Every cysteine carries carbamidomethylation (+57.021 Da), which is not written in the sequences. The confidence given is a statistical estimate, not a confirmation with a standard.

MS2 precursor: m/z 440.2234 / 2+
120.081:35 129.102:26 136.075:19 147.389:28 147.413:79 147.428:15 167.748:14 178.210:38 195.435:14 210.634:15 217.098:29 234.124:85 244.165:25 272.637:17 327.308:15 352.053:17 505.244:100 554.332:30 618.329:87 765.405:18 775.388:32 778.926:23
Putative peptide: NFIM[+15.9949]NPK
Match probability: 0.98
PTMs: oxidation on M4 | Intensity explained: 53% | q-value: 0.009 | Observed mass: 878.432 Da | Order not fixed by the main ion series: M4-N5, P6-K7
Identified fragments: imm. F (120.081), y1-H2O (129.102), a2 (234.124), y2 (244.165), y4 (505.244), y5-CH4SO (554.332), y5 (618.329), y6 (765.405)

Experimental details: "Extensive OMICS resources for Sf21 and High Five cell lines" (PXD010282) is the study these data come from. Species in the dataset: Spodoptera frugiperda and Trichoplusia ni. Experimental condition: strain: High Five; material: cells; extract: tryptic peptides, high pH reversed-phase prefractionated; method: MaxQuant Andromeda peak list, HCD FTMS. Digestion of the proteins employed trypsin. Charge deconvolution was applied to those fragments whose charge was readable.